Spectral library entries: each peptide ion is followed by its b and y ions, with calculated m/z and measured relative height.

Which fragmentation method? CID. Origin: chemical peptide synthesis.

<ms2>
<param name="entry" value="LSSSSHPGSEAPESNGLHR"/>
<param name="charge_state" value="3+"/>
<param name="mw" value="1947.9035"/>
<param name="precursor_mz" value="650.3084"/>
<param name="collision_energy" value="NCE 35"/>
<peak_list>
  <pt mz="874.901" intensity="1000" ann="y17 2+"/>
  <pt mz="455.230" intensity="776" ann="y8 2+"/>
  <pt mz="909.454" intensity="617" ann="y8"/>
  <pt mz="596.326" intensity="552" ann="y5"/>
  <pt mz="918.417" intensity="440" ann="y18 2+"/>
  <pt mz="1040.464" intensity="431" ann="b11"/>
  <pt mz="675.823" intensity="431" ann="y13 2+"/>
  <pt mz="633.784" intensity="322" ann="b13 2+"/>
  <pt mz="683.358" intensity="256" ann="y6"/>
  <pt mz="787.869" intensity="253" ann="y15 2+"/>
  <pt mz="599.278" intensity="221" ann="b6"/>
  <pt mz="744.353" intensity="202" ann="y14 2+"/>
  <pt mz="831.385" intensity="190" ann="y16 2+"/>
  <pt mz="520.736" intensity="190" ann="b11 2+"/>
  <pt mz="627.297" intensity="189" ann="y12 2+"/>
  <pt mz="482.283" intensity="153" ann="y4"/>
  <pt mz="490.749" intensity="148" ann="y9 2+"/>
  <pt mz="555.270" intensity="140" ann="y10 2+"/>
  <pt mz="840.385" intensity="138" ann="b9"/>
  <pt mz="812.401" intensity="132" ann="y7"/>
  <pt mz="969.427" intensity="109" ann="b10"/>
  <pt mz="420.696" intensity="98" ann="b9 2+"/>
  <pt mz="598.786" intensity="72" ann="y11 2+"/>
  <pt mz="312.178" intensity="65" ann="y2"/>
  <pt mz="762.832" intensity="64" ann="b16 2+"/>
  <pt mz="342.183" intensity="61" ann="y6 2+"/>
  <pt mz="201.123" intensity="60" ann="b2"/>
  <pt mz="753.353" intensity="51" ann="b8"/>
  <pt mz="980.491" intensity="49" ann="y9"/>
  <pt mz="1266.560" intensity="36" ann="b13"/>
  <pt mz="462.219" intensity="34" ann="b5"/>
  <pt mz="1350.640" intensity="32" ann="y13"/>
  <pt mz="696.331" intensity="30" ann="b7"/>
  <pt mz="425.262" intensity="29" ann="y3"/>
  <pt mz="298.667" intensity="27" ann="y5 2+"/>
  <pt mz="819.374" intensity="26" ann="b17 2+"/>
  <pt mz="288.155" intensity="25" ann="b3"/>
  <pt mz="485.217" intensity="22" ann="b10 2+"/>
  <pt mz="677.299" intensity="18" ann="b14 2+"/>
  <pt mz="300.143" intensity="17" ann="b6 2+"/>
  <pt mz="241.645" intensity="15" ann="y4 2+"/>
  <pt mz="375.187" intensity="12" ann="b4"/>
  <pt mz="1253.587" intensity="10" ann="y12"/>
  <pt mz="1196.565" intensity="9" ann="y11"/>
  <pt mz="1137.517" intensity="4" ann="b12"/>
</peak_list>
</ms2>

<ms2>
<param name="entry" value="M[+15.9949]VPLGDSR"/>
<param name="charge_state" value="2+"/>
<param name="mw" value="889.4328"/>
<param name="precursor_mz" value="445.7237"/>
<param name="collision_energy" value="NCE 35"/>
<peak_list>
  <pt mz="644.336" intensity="1000" ann="y6"/>
  <pt mz="247.111" intensity="257" ann="b2"/>
  <pt mz="322.672" intensity="108" ann="y6 2+"/>
  <pt mz="262.151" intensity="79" ann="y2"/>
  <pt mz="434.199" intensity="64" ann="y4"/>
  <pt mz="629.296" intensity="51" ann="b6"/>
  <pt mz="344.164" intensity="27" ann="b3"/>
  <pt mz="547.283" intensity="18" ann="y5"/>
  <pt mz="457.248" intensity="14" ann="b4"/>
  <pt mz="175.119" intensity="11" ann="y1"/>
  <pt mz="743.405" intensity="9" ann="y7"/>
  <pt mz="377.178" intensity="8" ann="y3"/>
  <pt mz="514.269" intensity="6" ann="b5"/>
  <pt mz="716.328" intensity="3" ann="b7"/>
  <pt mz="274.145" intensity="3" ann="y5 2+"/>
</peak_list>
</ms2>

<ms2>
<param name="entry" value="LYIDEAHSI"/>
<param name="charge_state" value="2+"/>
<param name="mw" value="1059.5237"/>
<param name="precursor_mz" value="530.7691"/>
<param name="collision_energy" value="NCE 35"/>
<peak_list>
  <pt mz="784.384" intensity="1000" ann="y7"/>
  <pt mz="277.155" intensity="473" ann="b2"/>
  <pt mz="671.299" intensity="394" ann="y6"/>
  <pt mz="390.239" intensity="78" ann="b3"/>
  <pt mz="556.273" intensity="72" ann="y5"/>
  <pt mz="427.230" intensity="64" ann="y4"/>
  <pt mz="947.447" intensity="48" ann="y8"/>
  <pt mz="505.266" intensity="42" ann="b4"/>
  <pt mz="392.695" intensity="42" ann="y7 2+"/>
  <pt mz="474.227" intensity="39" ann="y8 2+"/>
  <pt mz="465.222" intensity="33" ann="b8 2+"/>
  <pt mz="356.193" intensity="32" ann="y3"/>
  <pt mz="634.308" intensity="30" ann="b5"/>
  <pt mz="842.404" intensity="21" ann="b7"/>
  <pt mz="705.345" intensity="14" ann="b6"/>
  <pt mz="219.134" intensity="12" ann="y2"/>
  <pt mz="929.436" intensity="11" ann="b8"/>
  <pt mz="336.153" intensity="3" ann="y6 2+"/>
  <pt mz="421.706" intensity="3" ann="b7 2+"/>
  <pt mz="214.119" intensity="1" ann="y4 2+"/>
</peak_list>
</ms2>

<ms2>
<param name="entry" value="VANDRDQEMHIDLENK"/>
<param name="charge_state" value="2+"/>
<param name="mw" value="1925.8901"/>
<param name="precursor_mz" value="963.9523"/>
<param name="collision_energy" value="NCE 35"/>
<peak_list>
  <pt mz="1424.622" intensity="1000" ann="b12"/>
  <pt mz="833.878" intensity="950" ann="b14 2+"/>
  <pt mz="712.815" intensity="790" ann="b12 2+"/>
  <pt mz="1309.595" intensity="743" ann="b11"/>
  <pt mz="764.365" intensity="639" ann="y12 2+"/>
  <pt mz="671.311" intensity="631" ann="b6"/>
  <pt mz="928.412" intensity="548" ann="b8"/>
  <pt mz="1059.452" intensity="541" ann="b9"/>
  <pt mz="503.282" intensity="521" ann="y4"/>
  <pt mz="618.309" intensity="488" ann="y5"/>
  <pt mz="1196.511" intensity="472" ann="b10"/>
  <pt mz="868.452" intensity="393" ann="y7"/>
  <pt mz="598.759" intensity="326" ann="b10 2+"/>
  <pt mz="769.357" intensity="325" ann="b13 2+"/>
  <pt mz="1666.749" intensity="252" ann="b14"/>
  <pt mz="731.393" intensity="248" ann="y6"/>
  <pt mz="999.493" intensity="248" ann="y8"/>
  <pt mz="1256.594" intensity="226" ann="y10"/>
  <pt mz="1537.706" intensity="221" ann="b13"/>
  <pt mz="655.301" intensity="197" ann="b11 2+"/>
  <pt mz="799.369" intensity="109" ann="b7"/>
  <pt mz="1371.621" intensity="64" ann="y11"/>
  <pt mz="1128.535" intensity="60" ann="y9"/>
  <pt mz="556.284" intensity="57" ann="b5"/>
  <pt mz="878.900" intensity="51" ann="y14 2+"/>
  <pt mz="390.198" intensity="50" ann="y3"/>
  <pt mz="914.418" intensity="29" ann="y15 2+"/>
  <pt mz="400.183" intensity="16" ann="b4"/>
  <pt mz="1642.749" intensity="14" ann="y13"/>
  <pt mz="1527.722" intensity="12" ann="y12"/>
  <pt mz="500.250" intensity="9" ann="y8 2+"/>
  <pt mz="628.801" intensity="8" ann="y10 2+"/>
  <pt mz="530.230" intensity="8" ann="b9 2+"/>
  <pt mz="1756.792" intensity="2" ann="y14"/>
  <pt mz="686.314" intensity="1" ann="y11 2+"/>
</peak_list>
</ms2>

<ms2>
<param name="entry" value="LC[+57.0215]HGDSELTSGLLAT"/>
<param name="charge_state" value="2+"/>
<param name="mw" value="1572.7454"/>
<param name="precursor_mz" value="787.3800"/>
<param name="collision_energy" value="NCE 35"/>
<peak_list>
  <pt mz="727.851" intensity="1000" ann="b14 2+"/>
  <pt mz="692.332" intensity="583" ann="b13 2+"/>
  <pt mz="635.790" intensity="269" ann="b12 2+"/>
  <pt mz="1270.573" intensity="233" ann="b12"/>
  <pt mz="662.372" intensity="176" ann="y7"/>
  <pt mz="912.388" intensity="118" ann="b8"/>
  <pt mz="1013.436" intensity="118" ann="b9"/>
  <pt mz="1383.657" intensity="78" ann="b13"/>
  <pt mz="1100.468" intensity="45" ann="b10"/>
  <pt mz="799.304" intensity="41" ann="b7"/>
  <pt mz="1157.489" intensity="38" ann="b11"/>
  <pt mz="561.324" intensity="37" ann="y6"/>
  <pt mz="579.248" intensity="29" ann="b11 2+"/>
  <pt mz="583.229" intensity="28" ann="b5"/>
  <pt mz="775.456" intensity="19" ann="y8"/>
  <pt mz="670.261" intensity="19" ann="b6"/>
  <pt mz="304.187" intensity="16" ann="y3"/>
  <pt mz="474.292" intensity="16" ann="y5"/>
  <pt mz="730.838" intensity="13" ann="y14 2+"/>
  <pt mz="411.181" intensity="11" ann="b3"/>
  <pt mz="456.698" intensity="9" ann="b8 2+"/>
  <pt mz="904.499" intensity="7" ann="y9"/>
  <pt mz="991.531" intensity="6" ann="y10"/>
  <pt mz="1106.558" intensity="6" ann="y11"/>
  <pt mz="468.202" intensity="5" ann="b4"/>
  <pt mz="1300.638" intensity="4" ann="y13"/>
  <pt mz="1163.579" intensity="3" ann="y12"/>
  <pt mz="507.221" intensity="3" ann="b9 2+"/>
  <pt mz="1454.694" intensity="3" ann="b14"/>
  <pt mz="550.737" intensity="3" ann="b10 2+"/>
  <pt mz="417.271" intensity="2" ann="y4"/>
  <pt mz="650.823" intensity="1" ann="y13 2+"/>
  <pt mz="274.122" intensity="1" ann="b2"/>
</peak_list>
</ms2>

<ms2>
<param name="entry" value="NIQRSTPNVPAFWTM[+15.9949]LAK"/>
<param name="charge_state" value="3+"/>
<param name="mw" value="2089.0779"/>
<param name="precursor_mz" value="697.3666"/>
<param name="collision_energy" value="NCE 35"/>
<peak_list>
  <pt mz="540.781" intensity="1000" ann="y9 2+"/>
  <pt mz="505.773" intensity="872" ann="b9 2+"/>
  <pt mz="1080.555" intensity="769" ann="y9"/>
  <pt mz="1010.538" intensity="593" ann="b9"/>
  <pt mz="931.983" intensity="202" ann="y16 2+"/>
  <pt mz="663.352" intensity="198" ann="b12 2+"/>
  <pt mz="912.465" intensity="178" ann="y7"/>
  <pt mz="589.817" intensity="164" ann="b11 2+"/>
  <pt mz="590.315" intensity="164" ann="y10 2+"/>
  <pt mz="765.396" intensity="141" ann="y6"/>
  <pt mz="456.238" intensity="138" ann="b8 2+"/>
  <pt mz="456.736" intensity="138" ann="y7 2+"/>
  <pt mz="492.255" intensity="118" ann="y8 2+"/>
  <pt mz="806.915" intensity="101" ann="b14 2+"/>
  <pt mz="579.317" intensity="90" ann="y5"/>
  <pt mz="554.299" intensity="85" ann="b10 2+"/>
  <pt mz="911.469" intensity="84" ann="b8"/>
  <pt mz="756.391" intensity="70" ann="b13 2+"/>
  <pt mz="880.433" intensity="68" ann="b15 2+"/>
  <pt mz="983.502" intensity="53" ann="y8"/>
  <pt mz="478.269" intensity="52" ann="y4"/>
  <pt mz="936.975" intensity="48" ann="b16 2+"/>
  <pt mz="512.294" intensity="42" ann="b4"/>
  <pt mz="647.337" intensity="38" ann="y11 2+"/>
  <pt mz="789.903" intensity="37" ann="y14 2+"/>
  <pt mz="797.426" intensity="31" ann="b7"/>
  <pt mz="599.326" intensity="30" ann="b5"/>
  <pt mz="1179.623" intensity="26" ann="y10"/>
  <pt mz="988.525" intensity="22" ann="y17 2+"/>
  <pt mz="331.234" intensity="22" ann="y3"/>
  <pt mz="700.374" intensity="19" ann="b6"/>
  <pt mz="356.193" intensity="19" ann="b3"/>
  <pt mz="746.387" intensity="16" ann="y13 2+"/>
  <pt mz="228.134" intensity="16" ann="b2"/>
  <pt mz="383.202" intensity="15" ann="y6 2+"/>
  <pt mz="399.217" intensity="12" ann="b7 2+"/>
  <pt mz="300.167" intensity="10" ann="b5 2+"/>
  <pt mz="218.150" intensity="8" ann="y2"/>
  <pt mz="1178.628" intensity="7" ann="b11"/>
  <pt mz="1107.591" intensity="7" ann="b10"/>
  <pt mz="290.162" intensity="6" ann="y5 2+"/>
  <pt mz="1293.666" intensity="4" ann="y11"/>
  <pt mz="1325.696" intensity="4" ann="b12"/>
  <pt mz="1390.719" intensity="3" ann="y12"/>
  <pt mz="1612.823" intensity="1" ann="b14"/>
</peak_list>
</ms2>

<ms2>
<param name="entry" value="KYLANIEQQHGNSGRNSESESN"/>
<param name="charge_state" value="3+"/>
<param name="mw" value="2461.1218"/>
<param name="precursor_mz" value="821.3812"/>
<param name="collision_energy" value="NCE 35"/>
<peak_list>
  <pt mz="1167.521" intensity="1000" ann="y21 2+"/>
  <pt mz="1085.989" intensity="627" ann="y20 2+"/>
  <pt mz="1029.447" intensity="395" ann="y19 2+"/>
  <pt mz="1122.025" intensity="300" ann="b20 2+"/>
  <pt mz="742.368" intensity="264" ann="b13 2+"/>
  <pt mz="1013.988" intensity="260" ann="b18 2+"/>
  <pt mz="993.928" intensity="229" ann="y18 2+"/>
  <pt mz="1237.504" intensity="172" ann="y12"/>
  <pt mz="1165.541" intensity="138" ann="b21 2+"/>
  <pt mz="1057.504" intensity="128" ann="b19 2+"/>
  <pt mz="613.320" intensity="124" ann="b10 2+"/>
  <pt mz="880.365" intensity="108" ann="y16 2+"/>
  <pt mz="1088.573" intensity="99" ann="b9"/>
  <pt mz="698.852" intensity="98" ann="b12 2+"/>
  <pt mz="936.907" intensity="95" ann="y17 2+"/>
  <pt mz="687.785" intensity="88" ann="y13 2+"/>
  <pt mz="641.831" intensity="64" ann="b11 2+"/>
  <pt mz="1066.440" intensity="56" ann="y10"/>
  <pt mz="476.287" intensity="53" ann="b4"/>
  <pt mz="832.456" intensity="52" ann="b7"/>
  <pt mz="766.285" intensity="50" ann="y7"/>
  <pt mz="949.467" intensity="48" ann="b17 2+"/>
  <pt mz="703.414" intensity="45" ann="b6"/>
  <pt mz="1180.483" intensity="45" ann="y11"/>
  <pt mz="979.408" intensity="44" ann="y9"/>
  <pt mz="1374.563" intensity="41" ann="y13"/>
  <pt mz="905.951" intensity="40" ann="b16 2+"/>
  <pt mz="960.515" intensity="38" ann="b8"/>
  <pt mz="848.929" intensity="38" ann="b15 2+"/>
  <pt mz="590.330" intensity="33" ann="b5"/>
  <pt mz="590.745" intensity="33" ann="y11 2+"/>
  <pt mz="405.250" intensity="32" ann="b3"/>
  <pt mz="292.166" intensity="28" ann="b2"/>
  <pt mz="1225.632" intensity="22" ann="b10"/>
  <pt mz="922.386" intensity="20" ann="y8"/>
  <pt mz="751.814" intensity="15" ann="y14 2+"/>
  <pt mz="770.879" intensity="14" ann="b14 2+"/>
  <pt mz="436.167" intensity="14" ann="y4"/>
  <pt mz="652.242" intensity="13" ann="y6"/>
  <pt mz="619.256" intensity="8" ann="y12 2+"/>
  <pt mz="1759.723" intensity="7" ann="y16"/>
  <pt mz="1502.621" intensity="6" ann="y14"/>
  <pt mz="1282.654" intensity="6" ann="b11"/>
  <pt mz="565.210" intensity="5" ann="y5"/>
  <pt mz="349.135" intensity="5" ann="y3"/>
  <pt mz="352.211" intensity="5" ann="b6 2+"/>
  <pt mz="1630.680" intensity="5" ann="y15"/>
  <pt mz="815.844" intensity="2" ann="y15 2+"/>
  <pt mz="1396.697" intensity="2" ann="b12"/>
  <pt mz="1540.750" intensity="2" ann="b14"/>
  <pt mz="1483.729" intensity="1" ann="b13"/>
  <pt mz="480.761" intensity="1" ann="b8 2+"/>
  <pt mz="295.668" intensity="1" ann="b5 2+"/>
</peak_list>
</ms2>

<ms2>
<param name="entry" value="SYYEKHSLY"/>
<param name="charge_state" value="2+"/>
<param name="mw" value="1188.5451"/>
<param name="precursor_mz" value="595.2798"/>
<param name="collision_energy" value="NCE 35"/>
<peak_list>
  <pt mz="504.743" intensity="1000" ann="b8 2+"/>
  <pt mz="470.232" intensity="823" ann="y7 2+"/>
  <pt mz="939.457" intensity="570" ann="y7"/>
  <pt mz="776.394" intensity="295" ann="y6"/>
  <pt mz="251.103" intensity="270" ann="b2"/>
  <pt mz="647.351" intensity="257" ann="y5"/>
  <pt mz="448.201" intensity="198" ann="b7 2+"/>
  <pt mz="895.394" intensity="184" ann="b7"/>
  <pt mz="414.166" intensity="149" ann="b3"/>
  <pt mz="519.256" intensity="131" ann="y4"/>
  <pt mz="551.764" intensity="125" ann="y8 2+"/>
  <pt mz="543.209" intensity="102" ann="b4"/>
  <pt mz="1008.479" intensity="83" ann="b8"/>
  <pt mz="295.165" intensity="82" ann="y2"/>
  <pt mz="182.081" intensity="53" ann="y1"/>
  <pt mz="808.362" intensity="21" ann="b6"/>
  <pt mz="382.197" intensity="21" ann="y3"/>
  <pt mz="404.685" intensity="20" ann="b6 2+"/>
  <pt mz="671.304" intensity="16" ann="b5"/>
  <pt mz="388.701" intensity="7" ann="y6 2+"/>
  <pt mz="1102.520" intensity="3" ann="y8"/>
  <pt mz="336.155" intensity="3" ann="b5 2+"/>
  <pt mz="324.179" intensity="2" ann="y5 2+"/>
</peak_list>
</ms2>

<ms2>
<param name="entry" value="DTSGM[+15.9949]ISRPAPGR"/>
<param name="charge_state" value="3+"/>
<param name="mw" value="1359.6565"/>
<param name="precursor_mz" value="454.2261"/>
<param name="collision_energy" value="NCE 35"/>
<peak_list>
  <pt mz="497.283" intensity="1000" ann="y5"/>
  <pt mz="529.282" intensity="978" ann="y10 2+"/>
  <pt mz="217.082" intensity="839" ann="b2"/>
  <pt mz="432.698" intensity="833" ann="b8 2+"/>
  <pt mz="427.254" intensity="782" ann="y8 2+"/>
  <pt mz="370.712" intensity="594" ann="y7 2+"/>
  <pt mz="327.196" intensity="265" ann="y6 2+"/>
  <pt mz="500.771" intensity="231" ann="y9 2+"/>
  <pt mz="516.743" intensity="117" ann="b10 2+"/>
  <pt mz="508.171" intensity="117" ann="b5"/>
  <pt mz="329.193" intensity="114" ann="y3"/>
  <pt mz="249.145" intensity="103" ann="y5 2+"/>
  <pt mz="621.255" intensity="78" ann="b6"/>
  <pt mz="708.287" intensity="53" ann="b7"/>
  <pt mz="565.269" intensity="28" ann="b11 2+"/>
  <pt mz="304.114" intensity="26" ann="b3"/>
  <pt mz="623.322" intensity="21" ann="y12 2+"/>
  <pt mz="361.135" intensity="21" ann="b4"/>
  <pt mz="864.388" intensity="19" ann="b8"/>
  <pt mz="481.224" intensity="12" ann="b9 2+"/>
  <pt mz="175.119" intensity="11" ann="y1"/>
  <pt mz="232.140" intensity="5" ann="y2"/>
  <pt mz="165.100" intensity="4" ann="y3 2+"/>
  <pt mz="1186.552" intensity="2" ann="b12"/>
  <pt mz="1032.478" intensity="2" ann="b10"/>
  <pt mz="740.416" intensity="1" ann="y7"/>
</peak_list>
</ms2>

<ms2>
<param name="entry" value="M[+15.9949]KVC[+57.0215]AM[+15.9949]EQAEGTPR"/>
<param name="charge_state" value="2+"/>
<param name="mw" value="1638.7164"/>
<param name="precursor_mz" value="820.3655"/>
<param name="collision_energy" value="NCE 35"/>
<peak_list>
  <pt mz="1265.525" intensity="1000" ann="y11"/>
  <pt mz="430.241" intensity="593" ann="y4"/>
  <pt mz="1364.593" intensity="549" ann="y12"/>
  <pt mz="375.206" intensity="332" ann="b3"/>
  <pt mz="559.283" intensity="307" ann="y5"/>
  <pt mz="758.379" intensity="302" ann="y7"/>
  <pt mz="1210.490" intensity="281" ann="b10"/>
  <pt mz="272.172" intensity="277" ann="y2"/>
  <pt mz="1034.457" intensity="265" ann="y9"/>
  <pt mz="1105.494" intensity="260" ann="y10"/>
  <pt mz="887.422" intensity="256" ann="y8"/>
  <pt mz="630.321" intensity="247" ann="y6"/>
  <pt mz="276.138" intensity="197" ann="b2"/>
  <pt mz="1368.559" intensity="194" ann="b12"/>
  <pt mz="753.309" intensity="142" ann="b6"/>
  <pt mz="1267.512" intensity="138" ann="b11"/>
  <pt mz="746.848" intensity="105" ann="y13 2+"/>
  <pt mz="373.219" intensity="94" ann="y3"/>
  <pt mz="1081.448" intensity="91" ann="b9"/>
  <pt mz="1010.410" intensity="86" ann="b8"/>
  <pt mz="882.352" intensity="81" ann="b7"/>
  <pt mz="535.237" intensity="71" ann="b4"/>
  <pt mz="541.227" intensity="46" ann="b9 2+"/>
  <pt mz="606.274" intensity="35" ann="b5"/>
  <pt mz="682.800" intensity="22" ann="y12 2+"/>
  <pt mz="379.693" intensity="15" ann="y7 2+"/>
  <pt mz="1465.612" intensity="12" ann="b13"/>
  <pt mz="1492.688" intensity="12" ann="y13"/>
</peak_list>
</ms2>

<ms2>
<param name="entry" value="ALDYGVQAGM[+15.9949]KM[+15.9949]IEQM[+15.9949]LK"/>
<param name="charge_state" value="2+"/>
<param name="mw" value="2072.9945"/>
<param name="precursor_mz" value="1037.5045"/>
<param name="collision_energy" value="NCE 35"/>
<peak_list>
  <pt mz="887.930" intensity="1000" ann="y15 2+"/>
  <pt mz="945.444" intensity="191" ann="y16 2+"/>
  <pt mz="907.910" intensity="188" ann="b16 2+"/>
  <pt mz="1256.605" intensity="181" ann="y10"/>
  <pt mz="1327.642" intensity="177" ann="y11"/>
  <pt mz="1539.718" intensity="160" ann="b14"/>
  <pt mz="664.325" intensity="139" ann="y11 2+"/>
  <pt mz="664.333" intensity="139" ann="y5"/>
  <pt mz="964.452" intensity="131" ann="b17 2+"/>
  <pt mz="818.404" intensity="126" ann="b8"/>
  <pt mz="875.426" intensity="122" ann="b9"/>
  <pt mz="747.367" intensity="108" ann="b7"/>
  <pt mz="924.453" intensity="105" ann="y7"/>
  <pt mz="619.309" intensity="102" ann="b6"/>
  <pt mz="1455.700" intensity="96" ann="y12"/>
  <pt mz="1022.461" intensity="93" ann="b10"/>
  <pt mz="1410.676" intensity="88" ann="b13"/>
  <pt mz="535.291" intensity="81" ann="y4"/>
  <pt mz="1297.592" intensity="76" ann="b12"/>
  <pt mz="777.417" intensity="75" ann="y6"/>
  <pt mz="806.399" intensity="69" ann="y14 2+"/>
  <pt mz="1199.583" intensity="67" ann="y9"/>
  <pt mz="1667.777" intensity="59" ann="b15"/>
  <pt mz="407.232" intensity="59" ann="y3"/>
  <pt mz="728.354" intensity="56" ann="y12 2+"/>
  <pt mz="1052.548" intensity="55" ann="y8"/>
  <pt mz="600.295" intensity="52" ann="y9 2+"/>
  <pt mz="834.392" intensity="51" ann="b15 2+"/>
  <pt mz="1150.556" intensity="44" ann="b11"/>
  <pt mz="520.240" intensity="44" ann="b5"/>
  <pt mz="1611.790" intensity="31" ann="y14"/>
  <pt mz="770.363" intensity="30" ann="b14 2+"/>
  <pt mz="649.299" intensity="19" ann="b12 2+"/>
  <pt mz="463.219" intensity="18" ann="b4"/>
  <pt mz="1814.812" intensity="15" ann="b16"/>
  <pt mz="1554.769" intensity="12" ann="y13"/>
  <pt mz="628.806" intensity="9" ann="y10 2+"/>
  <pt mz="1927.896" intensity="8" ann="b17"/>
  <pt mz="300.155" intensity="7" ann="b3"/>
  <pt mz="1889.881" intensity="2" ann="y16"/>
  <pt mz="1774.854" intensity="2" ann="y15"/>
</peak_list>
</ms2>